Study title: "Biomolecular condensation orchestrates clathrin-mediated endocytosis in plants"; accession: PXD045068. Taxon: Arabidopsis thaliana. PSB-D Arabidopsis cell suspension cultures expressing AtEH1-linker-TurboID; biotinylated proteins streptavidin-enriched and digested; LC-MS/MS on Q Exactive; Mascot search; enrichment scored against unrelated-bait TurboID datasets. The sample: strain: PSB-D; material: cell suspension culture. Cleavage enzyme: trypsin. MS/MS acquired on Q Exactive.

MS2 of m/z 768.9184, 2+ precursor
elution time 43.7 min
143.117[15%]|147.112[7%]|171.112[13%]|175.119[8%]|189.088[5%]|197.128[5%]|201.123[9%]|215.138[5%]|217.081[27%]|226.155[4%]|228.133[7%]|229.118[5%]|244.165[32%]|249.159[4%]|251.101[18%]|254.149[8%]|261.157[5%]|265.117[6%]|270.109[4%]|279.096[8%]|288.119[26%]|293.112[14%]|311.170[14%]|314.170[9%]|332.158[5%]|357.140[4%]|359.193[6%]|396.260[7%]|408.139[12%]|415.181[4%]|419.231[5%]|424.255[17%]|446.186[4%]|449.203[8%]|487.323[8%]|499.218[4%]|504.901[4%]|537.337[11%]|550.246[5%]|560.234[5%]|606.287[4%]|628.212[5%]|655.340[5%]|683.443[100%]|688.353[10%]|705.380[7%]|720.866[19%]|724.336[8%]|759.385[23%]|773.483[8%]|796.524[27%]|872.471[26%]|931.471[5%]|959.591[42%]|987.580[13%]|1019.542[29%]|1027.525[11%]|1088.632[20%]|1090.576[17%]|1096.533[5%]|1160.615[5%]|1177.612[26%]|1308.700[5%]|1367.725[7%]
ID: GLDYEYIPVNLLK, tentative; alternatively GIDYEYIPVNLLK, tentative
Peak assignments under the best match: a2 143.12; y1 147.11; b2 171.11; internal-PVN 311.17; internal-DYE 408.14; internal-IPVN 424.26; b4 449.20; y4 487.32; internal-PVNLL 537.34; b5-18 560.23; y6 683.44; y7 796.52; y8 959.59; y9 1088.63
Looks chimeric with: TDAASAFLASLEDPK [z=2] - b2 217.08; y2 244.17; b3 288.12; y3 359.19; b5 446.19; y6 688.35; y7 759.39; y8 872.47; y9 1019.54; y10 1090.58; y11 1177.61